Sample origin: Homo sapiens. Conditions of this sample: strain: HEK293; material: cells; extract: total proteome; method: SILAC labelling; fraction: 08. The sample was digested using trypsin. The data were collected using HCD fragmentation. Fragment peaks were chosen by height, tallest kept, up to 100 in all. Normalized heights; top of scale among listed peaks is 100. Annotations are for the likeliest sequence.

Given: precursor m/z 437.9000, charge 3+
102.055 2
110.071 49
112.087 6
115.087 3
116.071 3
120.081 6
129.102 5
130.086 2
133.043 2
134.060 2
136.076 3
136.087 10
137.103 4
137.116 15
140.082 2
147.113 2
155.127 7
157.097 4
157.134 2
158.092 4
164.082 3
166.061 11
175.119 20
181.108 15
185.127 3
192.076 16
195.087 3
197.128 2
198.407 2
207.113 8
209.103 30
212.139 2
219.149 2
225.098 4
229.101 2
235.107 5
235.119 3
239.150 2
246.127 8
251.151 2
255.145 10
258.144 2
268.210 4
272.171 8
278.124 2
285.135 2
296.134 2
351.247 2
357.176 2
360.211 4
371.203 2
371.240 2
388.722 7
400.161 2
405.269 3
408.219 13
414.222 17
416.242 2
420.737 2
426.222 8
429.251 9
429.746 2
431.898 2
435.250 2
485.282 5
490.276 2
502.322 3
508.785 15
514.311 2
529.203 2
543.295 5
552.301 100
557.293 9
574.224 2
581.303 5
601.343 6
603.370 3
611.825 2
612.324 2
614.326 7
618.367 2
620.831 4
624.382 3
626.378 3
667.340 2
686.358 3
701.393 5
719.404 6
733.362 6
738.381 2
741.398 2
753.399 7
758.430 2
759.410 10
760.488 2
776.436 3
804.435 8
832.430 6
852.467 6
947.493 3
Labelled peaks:
175.119	y1
272.171	y2
371.240	y3
485.282	y4
614.326	y5
435.250	y7++
508.785	y8++
552.301	y9++
620.831	y10++
414.222	y10+++
209.103	b2
296.134	b3
158.092	y1-NH3
255.145	y2-NH3
753.399	y6-NH3
852.467	y7-NH3
543.295	y9-H2O++
611.825	y10-H2O++
278.124	b3-H2O
181.108	a2
431.898	p-H2O+++
197.128	internal VP
207.113	internal SF-CO
225.098	internal HS
235.107	internal SF
490.276	internal SFVR
102.055	imm. E
110.071	imm. H
112.087	imm. R-NH3
120.081	imm. F
612.324	y10-H2O++ isotope
Proposed peptides:
- AHSFVRENVPR, near certain, 99%
Elemental formula: C57H90N20O16; Intensity explained: 55%; Protein: Sterol O-acyltransferase 1 (SOAT1, P35610); Neutral mass: 1310.678 Da; Residues the ladder does not order: V5-R6